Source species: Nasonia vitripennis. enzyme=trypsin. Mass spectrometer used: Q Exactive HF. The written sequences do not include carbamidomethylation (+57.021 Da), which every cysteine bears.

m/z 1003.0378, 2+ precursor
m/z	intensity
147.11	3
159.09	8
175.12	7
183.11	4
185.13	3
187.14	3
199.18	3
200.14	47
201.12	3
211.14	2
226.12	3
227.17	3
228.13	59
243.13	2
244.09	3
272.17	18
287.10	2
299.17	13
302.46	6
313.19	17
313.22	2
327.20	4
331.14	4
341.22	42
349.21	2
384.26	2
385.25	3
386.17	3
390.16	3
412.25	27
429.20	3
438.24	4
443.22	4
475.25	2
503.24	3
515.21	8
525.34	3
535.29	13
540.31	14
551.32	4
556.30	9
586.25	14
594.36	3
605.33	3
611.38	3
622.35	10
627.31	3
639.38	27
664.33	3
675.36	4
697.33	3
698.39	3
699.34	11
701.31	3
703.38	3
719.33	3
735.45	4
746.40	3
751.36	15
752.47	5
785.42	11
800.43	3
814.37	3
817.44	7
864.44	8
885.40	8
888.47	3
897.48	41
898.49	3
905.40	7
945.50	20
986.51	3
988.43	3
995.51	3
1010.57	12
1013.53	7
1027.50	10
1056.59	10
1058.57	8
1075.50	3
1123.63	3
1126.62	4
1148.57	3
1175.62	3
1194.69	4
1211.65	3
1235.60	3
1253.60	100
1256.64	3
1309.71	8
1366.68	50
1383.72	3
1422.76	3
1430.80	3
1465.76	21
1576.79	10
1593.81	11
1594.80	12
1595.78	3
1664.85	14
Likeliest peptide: NILAQVLPEYLSEWTTK [99%]
PTMs: none
Chemical formula: C93H145N21O28
Monoisotopic mass: 2004.0568 Da
Precursor error: +2.1 ppm
Explained intensity: 61%
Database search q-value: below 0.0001
Marked peaks:
147.11	y1
159.09	imm W
183.11	int LS-18
185.13	int LA
199.18	int IL-28
200.14	a2
201.12	int LS
211.14	int LP
227.17	int IL
228.13	b2
299.17	int AQV
313.19	int LAQ
313.22	a3
341.22	b3
349.21	y3
384.26	a4
390.16	int PEY
412.25	b4
535.29	y4
540.31	b5
611.38	a6
622.35	b6-17
639.38	b6
664.33	y5
751.36	y6
864.44	y7
1027.50	y8
1253.60	y10
1366.68	y11
1465.76	y12
1576.79	y13-17
1593.81	y13
1594.80	y13 13C
1664.85	y14